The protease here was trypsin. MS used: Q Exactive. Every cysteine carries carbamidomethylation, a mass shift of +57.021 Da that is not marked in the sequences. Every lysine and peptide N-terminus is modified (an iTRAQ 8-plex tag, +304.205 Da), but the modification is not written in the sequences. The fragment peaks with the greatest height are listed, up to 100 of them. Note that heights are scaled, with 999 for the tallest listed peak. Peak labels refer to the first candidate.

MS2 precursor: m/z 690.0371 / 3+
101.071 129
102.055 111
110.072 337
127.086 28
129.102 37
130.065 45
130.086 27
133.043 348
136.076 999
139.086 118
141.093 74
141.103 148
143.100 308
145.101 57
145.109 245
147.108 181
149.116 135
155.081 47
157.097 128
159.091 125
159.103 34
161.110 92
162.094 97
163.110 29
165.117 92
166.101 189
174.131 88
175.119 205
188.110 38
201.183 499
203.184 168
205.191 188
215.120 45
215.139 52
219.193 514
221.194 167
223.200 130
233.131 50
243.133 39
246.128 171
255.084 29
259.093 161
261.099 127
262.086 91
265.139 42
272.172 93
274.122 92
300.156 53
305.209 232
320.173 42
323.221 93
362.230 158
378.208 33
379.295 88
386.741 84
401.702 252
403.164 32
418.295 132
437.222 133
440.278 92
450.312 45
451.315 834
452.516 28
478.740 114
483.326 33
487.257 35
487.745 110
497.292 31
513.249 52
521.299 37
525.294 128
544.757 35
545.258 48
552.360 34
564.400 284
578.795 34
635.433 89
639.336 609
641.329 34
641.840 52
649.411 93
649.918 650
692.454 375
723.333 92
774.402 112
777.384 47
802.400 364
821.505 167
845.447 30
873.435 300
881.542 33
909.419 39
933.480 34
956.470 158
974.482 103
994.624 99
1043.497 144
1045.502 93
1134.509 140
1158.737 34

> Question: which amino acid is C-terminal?
K, that is, lysine.

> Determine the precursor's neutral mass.
Neutral mass = 3 × (m/z − 1.00728) = 2067.089 Da.

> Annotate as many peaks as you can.
451.315 [y_1 +K], 564.400 [y_2 +L], 635.433 [y_3 +A], 692.454 [y_4 +G], 821.505 [y_5 +E], 362.230 [b_1 +G], 525.294 [b_2 +Y], 639.336 [b_3 +N], 802.400 [b_4 +Y], 873.435 [b_5 +A], 974.482 [b_6 +T], 1134.509 [b_7 +C], 956.470 [b_6-H2O], 774.402 [a_4], 403.164 [internal CLE], 102.055 [imm E], 133.043 [imm C(cam)], 136.076 [imm Y], 305.209 [cleaved tag]

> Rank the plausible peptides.
GYNYATCLEGALK 0.99

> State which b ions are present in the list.
b1, b2, b3, b4, b5, b6 and b7.